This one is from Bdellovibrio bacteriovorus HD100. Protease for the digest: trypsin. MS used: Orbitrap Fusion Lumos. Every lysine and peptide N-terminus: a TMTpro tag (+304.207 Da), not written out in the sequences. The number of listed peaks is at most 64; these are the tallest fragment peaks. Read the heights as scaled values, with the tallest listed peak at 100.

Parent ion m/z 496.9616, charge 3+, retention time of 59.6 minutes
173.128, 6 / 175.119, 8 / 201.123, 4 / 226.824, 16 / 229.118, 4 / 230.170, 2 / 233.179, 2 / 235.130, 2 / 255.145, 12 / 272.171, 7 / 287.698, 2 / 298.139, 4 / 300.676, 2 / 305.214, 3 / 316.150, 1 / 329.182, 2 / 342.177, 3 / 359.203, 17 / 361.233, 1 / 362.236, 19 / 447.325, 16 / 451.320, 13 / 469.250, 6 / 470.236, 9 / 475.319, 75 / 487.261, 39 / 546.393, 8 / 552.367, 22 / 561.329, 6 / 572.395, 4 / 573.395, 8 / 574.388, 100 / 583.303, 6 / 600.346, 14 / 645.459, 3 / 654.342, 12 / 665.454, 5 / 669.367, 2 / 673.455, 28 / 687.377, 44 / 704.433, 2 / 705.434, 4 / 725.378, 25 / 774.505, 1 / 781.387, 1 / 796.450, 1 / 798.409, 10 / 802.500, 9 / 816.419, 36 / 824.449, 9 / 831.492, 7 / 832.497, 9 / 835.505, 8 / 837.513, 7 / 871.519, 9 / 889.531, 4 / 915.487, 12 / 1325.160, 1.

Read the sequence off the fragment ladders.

The precursor m/z of 496.9616 at charge 3+ translates to a neutral mass of 1487.863 Da.

The y series goes from the C-terminus, and its starting value is water plus a proton (19.018):
y1 175.119: +156.101 = R
y2 272.171: +97.052 = P
y3 359.203: +87.032 = S
y4 487.261: +128.058 = Q
y5 600.346: +113.085 = L/I
y6 687.377: +87.031 = S
y7 816.419: +129.042 = E
y8 915.487: +99.068 = V
Delta (MH+ - last y): 573.38 = a gap, perhaps L/I + R, after taking off the terminal +304.21

b ladder, starting at 1.007 for a proton, read from the N-terminus:
b1 362.236: +361.229 = G with the terminal +304.21
b2 475.319: +113.083 = L/I
b3 574.388: +99.069 = V
b4 673.455: +99.067 = V
b5 802.500: +129.045 = E
b6 889.531: +87.031 = S

The assignment is GIVVESIQSPR, and calculation gives its mass as 1487.863 Da. The masses do not tell L from I, so that choice is not read from the ladders.

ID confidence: 0.99
Ions assigned:
173.128	internal SI-CO
175.119	y1
201.123	internal SI
229.118	internal VE
235.130	y4-H2O²⁺
255.145	y2-NH3
272.171	y2
298.139	internal VES-H2O
300.676	y5²⁺
305.214	intact tag
316.150	internal VES
329.182	internal SIQ
342.177	y3-NH3
359.203	y3
362.236	b1
447.325	a2
469.250	y4-H2O
470.236	y4-NH3
475.319	b2
487.261	y4
546.393	a3
574.388	b3
600.346	y5
645.459	a4
669.367	y6-H2O
673.455	b4
687.377	y6
774.505	a5
798.409	y7-H2O
802.500	b5
816.419	y7
871.519	b6-H2O
889.531	b6
915.487	y8
Likely co-fragmented peptide: YDAAVITK [z=3] - y1 451.320, y2 552.367, b2 583.303, b3 654.342, y3 665.454, b4 725.378, b5 824.449